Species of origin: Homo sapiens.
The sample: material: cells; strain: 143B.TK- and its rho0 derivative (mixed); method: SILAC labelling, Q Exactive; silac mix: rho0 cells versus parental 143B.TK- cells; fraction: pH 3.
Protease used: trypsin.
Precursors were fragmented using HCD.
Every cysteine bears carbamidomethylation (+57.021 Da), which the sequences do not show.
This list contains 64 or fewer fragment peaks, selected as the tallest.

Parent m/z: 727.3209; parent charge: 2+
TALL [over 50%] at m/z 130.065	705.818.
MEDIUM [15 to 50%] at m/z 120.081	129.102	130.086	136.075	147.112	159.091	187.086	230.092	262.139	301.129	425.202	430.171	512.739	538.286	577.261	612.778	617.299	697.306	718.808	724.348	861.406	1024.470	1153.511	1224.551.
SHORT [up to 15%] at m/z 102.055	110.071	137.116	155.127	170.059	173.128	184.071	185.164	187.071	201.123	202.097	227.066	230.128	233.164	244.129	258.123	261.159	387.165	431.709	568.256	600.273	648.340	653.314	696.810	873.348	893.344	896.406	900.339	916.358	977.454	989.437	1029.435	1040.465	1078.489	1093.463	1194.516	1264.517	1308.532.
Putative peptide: (carb)-WAEYHADIYDK
Probability correct: 99%
PTMs: carbamylation on the N-terminus | Chemical formula: C67H88N16O21 | Calculated mass: 1452.6310 Da | Bond coverage: 10 of 10 | Protein's organism: Homo sapiens | Stretches of unproven order: none
Annotated peaks: 147.11 is y1 | 262.14 is y2 | 425.20 is y3 | 538.29 is y4 | 653.31 is y5 | 724.35 is y6 | 861.41 is y7 | 1024.47 is y8 | 512.74 is y8++ | 1153.51 is y9 | 577.26 is y9++ | 1224.55 is y10 | 612.78 is y10++ | 230.09 is b1 | 301.13 is b2 | 430.17 is b3 | 916.36 is b7 | 1029.44 is b8 | 129.10 is y1-H2O | 130.09 is y1-NH3 | 244.13 is y2-H2O | 568.26 is y9-H2O++ | 202.10 is a1 | 718.81 is parent-NH3++ | 187.07 is int(AD) | 102.06 is imm E | 110.07 is imm H | 136.08 is imm Y | 159.09 is imm W